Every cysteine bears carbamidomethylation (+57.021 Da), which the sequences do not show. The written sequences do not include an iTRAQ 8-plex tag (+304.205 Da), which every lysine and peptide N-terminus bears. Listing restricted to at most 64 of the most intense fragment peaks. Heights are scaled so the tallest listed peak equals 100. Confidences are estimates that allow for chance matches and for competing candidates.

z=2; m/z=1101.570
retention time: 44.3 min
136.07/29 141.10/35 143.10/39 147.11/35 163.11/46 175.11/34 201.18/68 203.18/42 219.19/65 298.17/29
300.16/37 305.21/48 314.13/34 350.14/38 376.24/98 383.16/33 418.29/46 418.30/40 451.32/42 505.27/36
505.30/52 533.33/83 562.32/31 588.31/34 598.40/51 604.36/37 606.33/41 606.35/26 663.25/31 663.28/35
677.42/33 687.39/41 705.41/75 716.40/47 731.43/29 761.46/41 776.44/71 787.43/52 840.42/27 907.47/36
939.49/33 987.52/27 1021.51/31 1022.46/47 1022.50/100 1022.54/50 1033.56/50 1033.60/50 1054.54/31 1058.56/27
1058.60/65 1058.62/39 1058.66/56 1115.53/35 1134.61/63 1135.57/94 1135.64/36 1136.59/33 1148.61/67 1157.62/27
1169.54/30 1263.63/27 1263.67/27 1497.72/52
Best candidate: AETVAYDDFVAAGSLAAAR
Probability correct: 99%
Bonds covered: 10 of 18
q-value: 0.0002
Order not fixed by the main ion series: F9-V10, A12-R19
Fragment annotation:
- int. AYD, 350.14
- b1, 376.24
- b2, 505.30
- b3, 606.33
- b4-H2O, 687.39
- b4, 705.41
- y8, 716.40
- b5, 776.44
- y9, 787.43
- y17-H2O²⁺, 840.42
- y11, 1033.60
- b7, 1054.54
- y12, 1148.61
- y13, 1263.63
- y15, 1497.72

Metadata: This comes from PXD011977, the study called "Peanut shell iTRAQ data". organism=Arachis hypogaea. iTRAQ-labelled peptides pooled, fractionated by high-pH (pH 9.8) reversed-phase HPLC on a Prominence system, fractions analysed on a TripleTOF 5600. Protease for the digest: trypsin. The instrument was TripleTOF 5600.